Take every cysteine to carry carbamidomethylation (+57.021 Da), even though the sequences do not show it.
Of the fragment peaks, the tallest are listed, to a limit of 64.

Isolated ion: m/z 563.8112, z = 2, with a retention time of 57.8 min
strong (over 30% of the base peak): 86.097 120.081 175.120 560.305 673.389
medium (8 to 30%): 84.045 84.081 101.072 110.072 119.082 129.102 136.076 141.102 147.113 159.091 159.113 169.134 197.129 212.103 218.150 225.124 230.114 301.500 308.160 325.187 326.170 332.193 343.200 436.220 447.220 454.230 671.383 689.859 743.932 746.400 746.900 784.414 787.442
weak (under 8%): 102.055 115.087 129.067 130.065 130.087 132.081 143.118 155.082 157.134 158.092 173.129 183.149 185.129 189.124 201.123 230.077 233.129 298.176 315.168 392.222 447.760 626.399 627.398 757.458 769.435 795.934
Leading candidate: [Gln->pyro-Glu]-QLTQLLDNAK
Certainty: 0.99
PTMs: cyclisation to pyroglutamate on the N-terminus
Mass error: +4.3 ppm
Share of listed intensity explained: 57%
Bond coverage: 8 of 9
Source protein: Transcription elongation factor GreA (greA, A0ABY6IAR0)
Residues: 69-78
Species: Streptomyces peucetius
Residues whose order the peaks leave open: Q1-L2
What each peak is: 86.10 [imm L/I], 560.31 [y5], 673.39 [y6], 197.13 [a2], 447.22 [y4], 230.11 [TQ internal], 129.10 [y1-H2O], 84.08 [imm K-NH3], 101.07 [imm Q], 212.10 [TQ-H2O internal], 326.17 [b3], 84.05 [a1], 308.16 [b3-H2O], 332.19 [y3], 436.22 [b4-H2O], 325.19 [LTQ-H2O internal], 147.11 [y1], 454.23 [b4], 225.12 [b2], 784.41 [y7-NH3], 218.15 [y2], 343.20 [LTQ internal], 130.09 [y1-NH3], 392.22 [y7-H2O^2], 201.12 [y2-NH3], 298.18 [a3], 230.08 [DN internal], 315.17 [y3-NH3]

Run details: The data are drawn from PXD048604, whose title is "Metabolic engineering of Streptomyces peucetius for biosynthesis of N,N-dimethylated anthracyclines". The sample analysed here came from Streptomyces peucetius subsp. caesius. Digestion of the proteins employed trypsin. Acquisition details: instrument Q Exactive HF, fragmentation HCD.